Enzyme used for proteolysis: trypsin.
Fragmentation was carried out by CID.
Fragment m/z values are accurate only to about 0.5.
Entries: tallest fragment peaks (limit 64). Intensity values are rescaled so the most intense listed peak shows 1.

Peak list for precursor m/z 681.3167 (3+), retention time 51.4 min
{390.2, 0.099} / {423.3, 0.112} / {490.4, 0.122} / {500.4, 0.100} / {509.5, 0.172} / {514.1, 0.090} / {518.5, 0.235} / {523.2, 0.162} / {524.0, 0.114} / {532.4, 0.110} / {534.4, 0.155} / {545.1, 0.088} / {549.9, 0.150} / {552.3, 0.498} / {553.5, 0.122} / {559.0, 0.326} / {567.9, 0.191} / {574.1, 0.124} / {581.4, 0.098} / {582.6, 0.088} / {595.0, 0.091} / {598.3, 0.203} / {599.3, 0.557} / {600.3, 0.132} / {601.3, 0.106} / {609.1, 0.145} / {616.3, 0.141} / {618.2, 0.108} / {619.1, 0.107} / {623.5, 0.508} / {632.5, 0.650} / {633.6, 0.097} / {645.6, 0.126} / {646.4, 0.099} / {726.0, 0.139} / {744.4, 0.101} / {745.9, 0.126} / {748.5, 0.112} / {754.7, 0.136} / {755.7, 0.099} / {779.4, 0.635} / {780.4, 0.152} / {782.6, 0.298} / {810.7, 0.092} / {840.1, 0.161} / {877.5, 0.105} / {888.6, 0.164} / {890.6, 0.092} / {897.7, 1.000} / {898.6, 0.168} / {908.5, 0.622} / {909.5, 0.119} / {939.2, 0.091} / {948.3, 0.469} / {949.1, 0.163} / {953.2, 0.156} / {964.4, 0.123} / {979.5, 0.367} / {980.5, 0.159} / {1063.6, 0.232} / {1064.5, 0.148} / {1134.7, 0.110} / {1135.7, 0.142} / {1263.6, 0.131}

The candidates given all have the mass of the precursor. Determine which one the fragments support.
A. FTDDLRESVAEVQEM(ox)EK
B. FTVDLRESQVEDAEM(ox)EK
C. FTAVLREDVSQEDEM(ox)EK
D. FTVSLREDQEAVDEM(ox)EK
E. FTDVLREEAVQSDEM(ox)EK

Candidate A.

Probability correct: 0.99
Marked peaks: 423.3 = y3; 490.4 = y8^2; 532.4 = b9^2; 552.3 = y4; 559.0 = b10-18^2; 567.9 = b10^2; 623.5 = b11-18^2; 632.5 = b11^2; 726.0 = y12^2; 745.9 = b13^2; 748.5 = b6; 779.4 = y6; 780.4 = y6 iso1; 782.6 = y13^2; 810.7 = b14^2; 840.1 = y14^2; 877.5 = b7; 897.7 = y15^2; 908.5 = y7; 909.5 = y7 iso1; 948.3 = y16^2; 964.4 = b8; 979.5 = y8; 980.5 = y8 iso1; 1063.6 = b9; 1064.5 = b9 iso1; 1134.7 = b10; 1263.6 = b11